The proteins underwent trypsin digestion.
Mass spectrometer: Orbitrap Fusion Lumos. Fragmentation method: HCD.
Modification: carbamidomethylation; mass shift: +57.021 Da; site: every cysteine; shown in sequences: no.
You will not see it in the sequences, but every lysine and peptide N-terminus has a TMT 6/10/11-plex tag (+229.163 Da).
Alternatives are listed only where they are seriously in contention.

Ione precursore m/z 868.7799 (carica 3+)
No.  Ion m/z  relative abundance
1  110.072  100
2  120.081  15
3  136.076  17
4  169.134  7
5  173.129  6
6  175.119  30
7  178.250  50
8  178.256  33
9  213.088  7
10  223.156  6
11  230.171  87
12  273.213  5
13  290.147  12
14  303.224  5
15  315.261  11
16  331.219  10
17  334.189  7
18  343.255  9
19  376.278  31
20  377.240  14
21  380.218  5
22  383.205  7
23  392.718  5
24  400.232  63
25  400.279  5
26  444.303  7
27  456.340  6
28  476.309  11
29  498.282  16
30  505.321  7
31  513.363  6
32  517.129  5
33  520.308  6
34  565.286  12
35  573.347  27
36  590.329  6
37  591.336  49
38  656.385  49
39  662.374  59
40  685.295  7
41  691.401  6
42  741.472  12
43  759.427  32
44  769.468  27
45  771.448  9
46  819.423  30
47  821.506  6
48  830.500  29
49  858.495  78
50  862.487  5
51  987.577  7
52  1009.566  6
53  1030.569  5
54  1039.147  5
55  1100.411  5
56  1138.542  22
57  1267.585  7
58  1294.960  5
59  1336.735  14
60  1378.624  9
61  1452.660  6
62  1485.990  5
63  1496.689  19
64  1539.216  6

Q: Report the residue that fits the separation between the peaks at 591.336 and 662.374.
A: The distance between the peaks is 71.038, which fits the residue mass of alanine (A), 71.037.

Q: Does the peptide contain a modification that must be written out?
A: No modifications to list.

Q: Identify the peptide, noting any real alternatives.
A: FVDAPVHITQEGFDSLSLEDR (0.99)

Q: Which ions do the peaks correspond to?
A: immonium H at 110.072, immonium F at 120.081, y1 at 175.119, cleaved tag at 230.171, y2 at 290.147, internal PVH at 334.189, b1 at 377.240, b2 at 476.309, b7++ at 498.282, b3 at 591.336, b4 at 662.374, b5 at 759.427, y7 at 819.423, a6 at 830.500, b6 at 858.495, y10 at 1138.542, y11 at 1267.585, y12-NH3 at 1378.624, y13 at 1496.689

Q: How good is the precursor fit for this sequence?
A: The theoretical value, m/z 868.7763, yields a relative error of +4.2 ppm.

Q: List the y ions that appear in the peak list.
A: y1, y2, y7, y10, y11 and y13.